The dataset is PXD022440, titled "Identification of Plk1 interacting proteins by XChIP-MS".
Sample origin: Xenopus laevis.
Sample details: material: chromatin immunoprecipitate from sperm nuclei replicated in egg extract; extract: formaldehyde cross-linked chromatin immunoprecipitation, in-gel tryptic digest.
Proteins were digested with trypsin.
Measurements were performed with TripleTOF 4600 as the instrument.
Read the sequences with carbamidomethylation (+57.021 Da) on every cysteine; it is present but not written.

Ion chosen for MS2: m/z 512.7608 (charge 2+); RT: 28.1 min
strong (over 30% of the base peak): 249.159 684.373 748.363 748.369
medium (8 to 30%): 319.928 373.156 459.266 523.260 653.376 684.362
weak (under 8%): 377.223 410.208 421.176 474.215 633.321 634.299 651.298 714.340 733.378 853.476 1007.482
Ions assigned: 523.260 (y5); 748.369 (y7 +PQ); 634.299 (y6-NH3); 249.159 (a2); 373.156 (internal-PQM[Oxidation])
Best candidate: YIPQM[Oxidation]TAGK
Probability: 0.90
Mass error: +1.1 ppm
Share of listed intensity explained: 46%
Protein's organism: Xenopus laevis
Order not shown by the fragments: Y1-I2, P3-Q4, M5-K9